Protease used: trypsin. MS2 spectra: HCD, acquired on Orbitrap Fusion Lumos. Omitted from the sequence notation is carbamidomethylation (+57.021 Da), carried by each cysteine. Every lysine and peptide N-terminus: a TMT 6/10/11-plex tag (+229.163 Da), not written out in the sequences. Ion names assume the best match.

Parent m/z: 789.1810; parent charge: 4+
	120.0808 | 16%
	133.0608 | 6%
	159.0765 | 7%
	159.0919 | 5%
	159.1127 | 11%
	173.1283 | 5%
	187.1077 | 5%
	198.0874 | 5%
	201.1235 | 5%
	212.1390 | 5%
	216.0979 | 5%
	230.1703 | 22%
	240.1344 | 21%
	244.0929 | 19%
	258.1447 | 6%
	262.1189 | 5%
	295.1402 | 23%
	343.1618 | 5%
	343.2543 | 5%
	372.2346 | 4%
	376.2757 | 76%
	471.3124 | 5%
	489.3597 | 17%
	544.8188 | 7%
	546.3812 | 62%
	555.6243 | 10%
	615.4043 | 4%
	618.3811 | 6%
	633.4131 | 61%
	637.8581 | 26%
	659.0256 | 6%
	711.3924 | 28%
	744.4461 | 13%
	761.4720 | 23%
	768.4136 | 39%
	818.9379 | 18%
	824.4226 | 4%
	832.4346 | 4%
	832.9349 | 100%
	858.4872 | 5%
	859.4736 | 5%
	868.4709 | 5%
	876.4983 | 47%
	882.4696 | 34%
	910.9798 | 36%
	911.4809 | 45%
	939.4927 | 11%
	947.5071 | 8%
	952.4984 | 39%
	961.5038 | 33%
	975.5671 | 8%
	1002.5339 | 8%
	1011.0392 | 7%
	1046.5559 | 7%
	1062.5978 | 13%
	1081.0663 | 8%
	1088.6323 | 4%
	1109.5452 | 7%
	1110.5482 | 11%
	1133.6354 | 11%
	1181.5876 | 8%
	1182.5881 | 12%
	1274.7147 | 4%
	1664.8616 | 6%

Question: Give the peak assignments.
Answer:
- y1, 376.28
- y2, 489.36
- y3, 546.38
- y4, 633.41
- y5, 761.47
- y6, 876.50
- y7, 975.57
- y8, 1062.60
- y9, 1133.64
- b1, 343.25
- b7, 1088.63
- b7++, 544.82
- b8, 1274.71
- b8++, 637.86
- b9++, 711.39
- b10++, 768.41
- b11, 1664.86
- b11++, 832.93
- b12++, 882.47
- b13++, 910.98
- b14++, 961.50
- b15++, 1011.04
- b16++, 1046.56
- y4-H2O, 615.40
- y5-NH3, 744.45
- y5-H2O++, 372.23
- y6-H2O, 858.49
- y6-NH3, 859.47
- b11-NH3++, 824.42
- b14-H2O++, 952.50
- b15-NH3++, 1002.53
- b17-H2O++, 1081.07
- internal GT, 159.08
- internal SV-CO, 159.11
- internal TV-CO, 173.13
- internal SV, 187.11
- internal QS-H2O, 198.09
- internal TV, 201.12
- internal QS, 216.10
- internal VGT-H2O, 240.13
- internal NE, 244.09
- internal VGT, 258.14
- internal FN, 262.12
- internal NEV, 343.16
- Imm-F, 120.08
- Imm-W, 159.09
- intact tag, 230.17
- b13++ 13C, 911.48

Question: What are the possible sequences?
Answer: ILRPESYWFNEVGTVASVDQSGIK 99%

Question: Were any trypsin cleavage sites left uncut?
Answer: No, none.